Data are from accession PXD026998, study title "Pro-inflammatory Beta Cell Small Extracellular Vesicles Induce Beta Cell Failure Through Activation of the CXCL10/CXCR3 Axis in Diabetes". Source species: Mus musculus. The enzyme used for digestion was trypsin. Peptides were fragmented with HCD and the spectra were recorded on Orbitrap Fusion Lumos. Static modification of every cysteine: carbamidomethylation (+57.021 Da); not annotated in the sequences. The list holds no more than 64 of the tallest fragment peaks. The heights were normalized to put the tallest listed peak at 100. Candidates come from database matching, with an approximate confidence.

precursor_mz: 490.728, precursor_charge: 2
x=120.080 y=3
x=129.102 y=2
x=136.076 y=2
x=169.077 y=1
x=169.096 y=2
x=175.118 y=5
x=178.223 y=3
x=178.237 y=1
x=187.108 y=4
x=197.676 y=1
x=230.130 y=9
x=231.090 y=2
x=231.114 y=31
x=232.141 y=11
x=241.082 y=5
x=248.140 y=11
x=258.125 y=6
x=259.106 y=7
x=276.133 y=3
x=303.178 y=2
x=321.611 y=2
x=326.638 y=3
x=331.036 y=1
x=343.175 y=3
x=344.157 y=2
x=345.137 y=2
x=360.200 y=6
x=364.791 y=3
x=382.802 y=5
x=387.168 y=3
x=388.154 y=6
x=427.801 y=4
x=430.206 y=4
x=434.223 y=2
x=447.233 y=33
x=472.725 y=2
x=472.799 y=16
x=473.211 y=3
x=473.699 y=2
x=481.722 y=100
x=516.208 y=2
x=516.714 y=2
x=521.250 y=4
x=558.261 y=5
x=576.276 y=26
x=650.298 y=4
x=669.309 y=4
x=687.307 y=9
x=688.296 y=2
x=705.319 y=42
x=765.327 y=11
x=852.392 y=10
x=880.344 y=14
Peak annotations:
* 175.118 = y1 +R
* 232.141 = y2 +G
* 360.200 = y3 +Q
* 447.233 = y4 +S
* 576.276 = y5 +E
* 705.319 = y6 +E
* 852.392 = y7 +F
* 276.133 = b2 +QF
* 343.175 = y3-17
* 430.206 = y4-17
* 558.261 = y5-18
* 687.307 = y6-18
* 688.296 = y6-17
* 344.157 = y6-18^2+
* 258.125 = b2-18
* 259.106 = b2-17
* 387.168 = b3-18
* 388.154 = b3-17
* 516.208 = b4-18
* 248.140 = a2
* 481.722 = p-18^2+
* 120.080 = imm F
What it could be:
1. QFEESQGR [99%]
PTMs: none | Molecular formula: C40H61N13O16 | Calculated monoisotopic mass: 979.4359 Da | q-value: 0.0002 | Protein match: Thyroglobulin (Tg, O08710) | Taxon: Mus musculus | Neutral mass: 979.441 Da